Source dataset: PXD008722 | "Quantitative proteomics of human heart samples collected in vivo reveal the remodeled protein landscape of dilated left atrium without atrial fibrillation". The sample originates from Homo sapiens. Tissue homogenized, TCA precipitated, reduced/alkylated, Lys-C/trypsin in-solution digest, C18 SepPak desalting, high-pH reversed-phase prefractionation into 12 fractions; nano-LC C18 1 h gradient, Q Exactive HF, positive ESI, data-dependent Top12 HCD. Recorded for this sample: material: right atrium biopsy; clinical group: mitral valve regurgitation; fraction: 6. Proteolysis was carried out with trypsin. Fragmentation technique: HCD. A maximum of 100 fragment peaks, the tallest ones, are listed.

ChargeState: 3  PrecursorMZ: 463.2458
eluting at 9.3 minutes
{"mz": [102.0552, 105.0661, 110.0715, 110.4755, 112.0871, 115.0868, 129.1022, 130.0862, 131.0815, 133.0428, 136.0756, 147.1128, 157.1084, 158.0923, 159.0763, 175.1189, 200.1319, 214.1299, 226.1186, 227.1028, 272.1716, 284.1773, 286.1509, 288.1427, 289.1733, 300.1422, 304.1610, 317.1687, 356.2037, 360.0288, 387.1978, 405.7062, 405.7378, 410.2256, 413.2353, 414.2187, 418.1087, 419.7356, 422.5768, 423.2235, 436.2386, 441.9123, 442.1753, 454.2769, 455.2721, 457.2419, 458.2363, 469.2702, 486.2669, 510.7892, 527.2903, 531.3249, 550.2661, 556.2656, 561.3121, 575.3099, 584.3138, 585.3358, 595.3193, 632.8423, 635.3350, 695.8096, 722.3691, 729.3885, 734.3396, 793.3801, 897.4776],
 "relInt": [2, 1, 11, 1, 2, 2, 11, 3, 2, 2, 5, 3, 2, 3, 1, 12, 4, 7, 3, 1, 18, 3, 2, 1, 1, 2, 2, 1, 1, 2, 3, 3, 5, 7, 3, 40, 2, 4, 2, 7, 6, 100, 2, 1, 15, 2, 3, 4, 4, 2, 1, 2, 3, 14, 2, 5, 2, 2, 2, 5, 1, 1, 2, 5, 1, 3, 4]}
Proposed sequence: RRNPAGSVVM[+15.9949]ER (90%)
Molecular formula: C55H98N22O18S | Explained intensity: 46% | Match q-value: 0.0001 | Source protein: Pyridoxal kinase (PDXK, O00764) | Protein positions: 207-218 | Organism: Homo sapiens | Observed mass: 1386.716 Da | Residues whose order the peaks leave open: P4-A5, G6-V8
Identified fragments:
y1	175.1189
y2	304.1610
y4	550.2661
y7	793.3801
b2^2+	157.1084
b3^2+	214.1299
b8^2+	419.7356
b9^2+	469.2702
y1-NH3	158.0923
y2-H2O	286.1509
y3-CH4SO	387.1978
y4-CH4SO	486.2669
y5-CH4SO	585.3358
y7-CH4SO	729.3885
y9-CH4SO	897.4776
b3-NH3	410.2256
b5-H2O^2+	289.1733
b6-NH3	635.3350
b7-NH3	722.3691
prec-CH4SO^3+	441.9123
prec-H2O^3+	457.2419
Imm-E	102.0552
Imm-R-NH3	112.0871